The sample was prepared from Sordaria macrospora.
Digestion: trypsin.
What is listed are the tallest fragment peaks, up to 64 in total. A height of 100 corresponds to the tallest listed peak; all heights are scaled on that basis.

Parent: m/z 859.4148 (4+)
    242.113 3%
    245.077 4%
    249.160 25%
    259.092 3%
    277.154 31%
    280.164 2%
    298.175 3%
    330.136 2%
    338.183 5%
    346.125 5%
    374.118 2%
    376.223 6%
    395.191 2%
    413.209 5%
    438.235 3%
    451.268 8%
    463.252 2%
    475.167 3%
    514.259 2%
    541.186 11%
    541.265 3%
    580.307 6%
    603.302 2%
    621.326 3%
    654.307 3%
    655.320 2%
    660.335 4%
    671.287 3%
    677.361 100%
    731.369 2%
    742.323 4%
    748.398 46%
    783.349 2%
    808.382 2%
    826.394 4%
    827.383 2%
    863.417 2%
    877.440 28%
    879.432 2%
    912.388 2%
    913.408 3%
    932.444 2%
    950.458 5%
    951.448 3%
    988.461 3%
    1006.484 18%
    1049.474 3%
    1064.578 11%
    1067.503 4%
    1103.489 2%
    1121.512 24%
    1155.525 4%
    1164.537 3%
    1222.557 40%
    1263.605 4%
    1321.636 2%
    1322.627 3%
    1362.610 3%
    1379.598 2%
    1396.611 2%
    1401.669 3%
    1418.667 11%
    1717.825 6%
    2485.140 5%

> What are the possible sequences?
- LYVSSAGANSPEADKPTSPGSPVTDEEAPELYR [99%]

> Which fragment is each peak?
677.361 y(5)+, 748.398 y(6)+, 1222.557 y(10)+, 277.154 b(2)+, 877.440 y(7)+, 249.160 a(2)+, 1121.512 y(9)+, 1006.484 y(8)+, 1418.667 y(12)+, 451.268 y(3)+, 580.307 y(4)+, 376.223 b(3)+, 1717.825 precursor++, 338.183 y(2)+, 346.125 int(TDE), 950.458 b(10)+, 245.077 int(DE), 660.335 b(7)-H2O+, 671.287 int(PVTDEE), 621.326 b(6)+, 298.175 int(PVT), 475.167 int(TDEE), 242.113 int(SPG), 438.235 int(PGSPV), 259.092 int(EE), 541.265 int(PEADK), 1362.610 b(14)+, 463.252 b(4)+, 1321.636 y(11)+, 374.118 int(DEE), 280.164 int(PVT-H2O), 731.369 b(8)-H2O+, 932.444 b(10)-H2O+

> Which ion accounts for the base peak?
The identity of the m/z 677.361 peak is y(5)+: the last 5 residues (PELYR), charge 1+.